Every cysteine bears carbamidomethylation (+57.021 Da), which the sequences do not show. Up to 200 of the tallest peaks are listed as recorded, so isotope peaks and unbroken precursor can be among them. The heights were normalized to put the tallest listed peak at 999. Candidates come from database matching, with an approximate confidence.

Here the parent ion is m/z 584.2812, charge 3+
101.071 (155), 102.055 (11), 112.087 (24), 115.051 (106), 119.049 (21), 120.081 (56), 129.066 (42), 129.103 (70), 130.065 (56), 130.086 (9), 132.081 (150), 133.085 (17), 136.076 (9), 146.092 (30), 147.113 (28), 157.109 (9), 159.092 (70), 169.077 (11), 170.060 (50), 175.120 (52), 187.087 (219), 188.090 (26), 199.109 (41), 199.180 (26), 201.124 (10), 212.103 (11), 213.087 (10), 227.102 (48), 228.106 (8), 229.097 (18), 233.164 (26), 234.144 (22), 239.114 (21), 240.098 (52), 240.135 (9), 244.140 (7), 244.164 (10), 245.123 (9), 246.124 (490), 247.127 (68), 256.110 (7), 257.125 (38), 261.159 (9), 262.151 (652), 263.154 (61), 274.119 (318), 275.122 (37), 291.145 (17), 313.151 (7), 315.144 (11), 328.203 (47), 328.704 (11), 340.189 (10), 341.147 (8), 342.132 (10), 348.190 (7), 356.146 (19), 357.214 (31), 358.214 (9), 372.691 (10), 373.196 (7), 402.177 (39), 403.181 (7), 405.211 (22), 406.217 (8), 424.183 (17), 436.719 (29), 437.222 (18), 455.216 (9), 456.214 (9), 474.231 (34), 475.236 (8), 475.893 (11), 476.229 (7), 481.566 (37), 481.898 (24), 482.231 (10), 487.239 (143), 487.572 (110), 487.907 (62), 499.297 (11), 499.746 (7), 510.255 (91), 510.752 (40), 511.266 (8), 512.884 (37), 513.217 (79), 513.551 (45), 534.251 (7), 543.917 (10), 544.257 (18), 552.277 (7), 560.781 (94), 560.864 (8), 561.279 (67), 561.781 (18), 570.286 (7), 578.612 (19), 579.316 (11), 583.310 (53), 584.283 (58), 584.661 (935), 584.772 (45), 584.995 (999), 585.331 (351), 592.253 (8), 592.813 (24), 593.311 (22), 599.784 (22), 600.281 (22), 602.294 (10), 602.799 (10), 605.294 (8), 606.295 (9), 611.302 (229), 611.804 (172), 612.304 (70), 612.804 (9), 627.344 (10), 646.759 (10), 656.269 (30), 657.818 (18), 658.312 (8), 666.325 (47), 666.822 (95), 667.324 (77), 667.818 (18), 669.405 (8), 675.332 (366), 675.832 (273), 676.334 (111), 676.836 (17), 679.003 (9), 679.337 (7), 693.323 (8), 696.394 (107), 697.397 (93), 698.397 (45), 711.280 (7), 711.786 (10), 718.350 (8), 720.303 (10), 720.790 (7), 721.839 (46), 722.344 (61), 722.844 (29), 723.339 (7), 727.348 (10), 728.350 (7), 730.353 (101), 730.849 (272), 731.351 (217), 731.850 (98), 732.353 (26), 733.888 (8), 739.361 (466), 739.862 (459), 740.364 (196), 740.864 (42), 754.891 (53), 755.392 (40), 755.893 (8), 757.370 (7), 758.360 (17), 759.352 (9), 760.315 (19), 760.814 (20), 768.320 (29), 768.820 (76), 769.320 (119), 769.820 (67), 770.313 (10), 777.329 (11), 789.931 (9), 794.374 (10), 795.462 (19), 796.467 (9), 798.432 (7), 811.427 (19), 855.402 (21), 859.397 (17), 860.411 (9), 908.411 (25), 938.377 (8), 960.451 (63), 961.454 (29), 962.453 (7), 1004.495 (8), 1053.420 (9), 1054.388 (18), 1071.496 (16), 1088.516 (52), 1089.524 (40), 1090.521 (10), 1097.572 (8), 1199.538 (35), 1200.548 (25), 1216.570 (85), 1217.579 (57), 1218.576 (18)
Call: SWQQTTFQNRPDSR
Confidence in the match: very high
Elemental formula: C74H111N25O25 | Theoretical neutral mass: 1749.8183 Da | Share of listed intensity explained: 49% | Bond coverage: 10 of 13 | Taxon: Homo sapiens | Precursor neutral mass: 1749.822 Da | Order taken from the database: S1-W2, N9-R10, P11-D12
Fragment ions: 101.071 = imm(Q), 112.087 = imm(R-NH3), 120.081 = imm(F), 157.109 = y1-H2O, 159.092 = imm(W), 175.120 = y1, 213.087 = PD internal, 244.140 = y2-H2O, 245.123 = y2-NH3, 246.124 = a2, 247.127 = a2+i, 256.110 = b2-H2O, 257.125 = QQ internal, 262.151 = y2, 263.154 = y2+i, 274.119 = b2, 275.122 = b2+i, 315.144 = WQ internal, 372.691 = y6²⁺, 373.196 = y6²⁺+i, 402.177 = b3, 403.181 = b3+i, 436.719 = y7²⁺, 437.222 = y7²⁺+i, 474.231 = y4, 475.236 = y4+i, 510.255 = y8²⁺, 510.752 = y8²⁺+i, 560.781 = y9²⁺, 561.279 = y9²⁺+i, 561.781 = y9²⁺+2i, 584.283 = prec³⁺, 602.294 = y10-H2O²⁺, 602.799 = y10-H2O²⁺+i, 611.302 = y10²⁺, 611.804 = y10²⁺+i, 612.304 = y10²⁺+2i, 612.804 = y10²⁺+3i, 666.325 = y11-H2O²⁺, 666.822 = y11-NH3²⁺, 667.324 = y11-NH3²⁺+i, 675.332 = y11²⁺, 675.832 = y11²⁺+i, 676.334 = y11²⁺+2i, 676.836 = y11²⁺+3i, 727.348 = y6-NH3, 728.350 = y6-NH3+i, 730.353 = y12-H2O²⁺, 730.849 = y12-NH3²⁺, 731.351 = y12-NH3²⁺+i, 731.850 = y12-NH3²⁺+2i, 732.353 = y12-NH3²⁺+3i, 739.361 = y12²⁺, 739.862 = y12²⁺+i, 740.364 = y12²⁺+2i, 740.864 = y12²⁺+3i, 855.402 = y7-NH3

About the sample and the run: Taxon: Homo sapiens. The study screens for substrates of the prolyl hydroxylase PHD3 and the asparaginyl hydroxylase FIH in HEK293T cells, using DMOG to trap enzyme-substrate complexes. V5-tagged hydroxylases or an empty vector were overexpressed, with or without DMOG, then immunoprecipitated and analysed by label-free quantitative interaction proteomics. Experimental condition: strain: HEK293T; medium: DMEM with 10% fetal calf serum and 2 mM glutamine; method: Q Exactive, HCD, label-free. Proteins were proteolysed with trypsin. The peptide ions were fragmented by HCD.